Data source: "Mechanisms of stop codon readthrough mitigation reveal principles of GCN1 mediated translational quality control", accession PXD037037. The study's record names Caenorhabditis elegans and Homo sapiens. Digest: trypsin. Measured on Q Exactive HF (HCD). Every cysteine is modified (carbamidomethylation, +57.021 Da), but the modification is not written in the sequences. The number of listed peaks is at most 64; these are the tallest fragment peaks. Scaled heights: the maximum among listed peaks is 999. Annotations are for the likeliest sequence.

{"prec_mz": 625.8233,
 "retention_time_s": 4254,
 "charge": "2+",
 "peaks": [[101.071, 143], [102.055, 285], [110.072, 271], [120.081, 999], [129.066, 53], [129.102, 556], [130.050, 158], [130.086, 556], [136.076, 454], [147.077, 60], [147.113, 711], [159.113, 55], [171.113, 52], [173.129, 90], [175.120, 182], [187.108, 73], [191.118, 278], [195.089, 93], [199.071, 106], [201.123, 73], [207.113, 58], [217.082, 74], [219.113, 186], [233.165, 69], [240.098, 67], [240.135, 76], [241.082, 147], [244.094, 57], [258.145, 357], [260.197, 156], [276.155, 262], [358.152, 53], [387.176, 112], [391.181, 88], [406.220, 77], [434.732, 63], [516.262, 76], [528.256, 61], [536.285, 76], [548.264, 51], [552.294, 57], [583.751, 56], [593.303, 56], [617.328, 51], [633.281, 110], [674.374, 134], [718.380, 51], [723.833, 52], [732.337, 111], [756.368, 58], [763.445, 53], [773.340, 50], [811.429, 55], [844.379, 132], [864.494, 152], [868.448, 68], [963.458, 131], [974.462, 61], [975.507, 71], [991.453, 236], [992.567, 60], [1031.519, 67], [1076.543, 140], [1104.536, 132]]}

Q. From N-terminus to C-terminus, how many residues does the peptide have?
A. Residue count: 10.

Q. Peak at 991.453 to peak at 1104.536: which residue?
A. A difference of 113.083 is observed; it matches leucine or isoleucine (L/I), residue mass 113.084.

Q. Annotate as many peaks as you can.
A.
- y_1, 147.113
- y_2, 260.197
- y_6, 763.445
- y_7, 864.494
- b_1, 130.050
- b_6, 773.340
- b_6(2+), 387.176
- b_7, 844.379
- b_8, 991.453
- b_9, 1104.536
- y_1-H2O, 129.102
- y_1-NH3, 130.086
- y_9-H2O(2+), 552.294
- b_2-H2O, 241.082
- a_1, 102.055
- a_8, 963.458
- a_9, 1076.543
- imm Q, 101.071
- imm F, 120.081

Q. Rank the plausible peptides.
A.
#1 (+42.01)-SEQTERAFLK (confident, 99%)
Likely interfering peptide: FAYGHGLIDEK, 2+, precursor 625.32. Ions: b_2 219.113, y_2 276.155, y_3 391.181, b_6 633.281, y_6 674.374, y_7 811.429, y_8 868.448, y_9 1031.519